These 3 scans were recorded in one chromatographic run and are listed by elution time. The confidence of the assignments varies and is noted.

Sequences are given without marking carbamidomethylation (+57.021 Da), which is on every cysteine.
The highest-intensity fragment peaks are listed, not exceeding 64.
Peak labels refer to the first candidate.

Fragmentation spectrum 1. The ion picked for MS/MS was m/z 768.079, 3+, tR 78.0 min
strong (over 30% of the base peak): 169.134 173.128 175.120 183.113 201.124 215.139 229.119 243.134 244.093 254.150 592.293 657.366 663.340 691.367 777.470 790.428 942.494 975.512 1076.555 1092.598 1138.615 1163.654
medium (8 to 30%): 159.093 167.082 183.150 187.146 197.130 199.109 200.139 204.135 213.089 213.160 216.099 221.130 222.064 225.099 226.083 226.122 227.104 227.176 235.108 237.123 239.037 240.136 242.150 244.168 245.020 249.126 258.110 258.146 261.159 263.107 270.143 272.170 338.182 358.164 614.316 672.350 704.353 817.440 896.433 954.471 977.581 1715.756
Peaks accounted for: 204.135: y2, 592.293: y6, 691.367: y7, 790.428: y8, 975.512: y10, 1076.555: y11, 201.124: b2, 657.366: b7, 183.113: b2-H2O, 254.150: b3-H2O, 173.128: a2, 244.168: a3, 240.136: internal SAV-H2O, 258.146: internal SAV, 358.164: internal EID
Likeliest peptide: VTAINSAVEIDLTGQVVSDSVGK
Confidence in the match: 90%
Explained intensity: 28%; Precursor neutral mass: 2301.215 Da

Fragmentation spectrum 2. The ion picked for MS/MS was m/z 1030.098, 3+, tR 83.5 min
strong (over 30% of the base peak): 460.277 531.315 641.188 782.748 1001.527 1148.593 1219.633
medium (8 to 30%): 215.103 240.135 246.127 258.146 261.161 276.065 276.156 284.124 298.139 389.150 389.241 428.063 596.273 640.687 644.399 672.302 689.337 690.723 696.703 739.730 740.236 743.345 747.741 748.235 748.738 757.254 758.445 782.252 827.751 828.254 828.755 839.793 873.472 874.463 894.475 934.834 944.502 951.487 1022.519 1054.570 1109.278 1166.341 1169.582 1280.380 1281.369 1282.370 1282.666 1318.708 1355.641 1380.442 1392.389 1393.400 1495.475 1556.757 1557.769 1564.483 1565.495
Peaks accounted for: none made
Likeliest peptide: not identified
Precursor neutral mass: 3087.272 Da

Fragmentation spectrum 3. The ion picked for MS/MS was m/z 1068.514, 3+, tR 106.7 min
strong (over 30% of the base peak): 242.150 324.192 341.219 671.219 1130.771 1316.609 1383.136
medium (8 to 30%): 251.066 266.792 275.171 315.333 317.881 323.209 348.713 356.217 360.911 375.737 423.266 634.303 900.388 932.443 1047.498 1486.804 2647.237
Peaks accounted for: none made
Likeliest peptide: none found
Precursor neutral mass: 3202.520 Da

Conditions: Proteins were digested with trypsin. Fragmentation by HCD.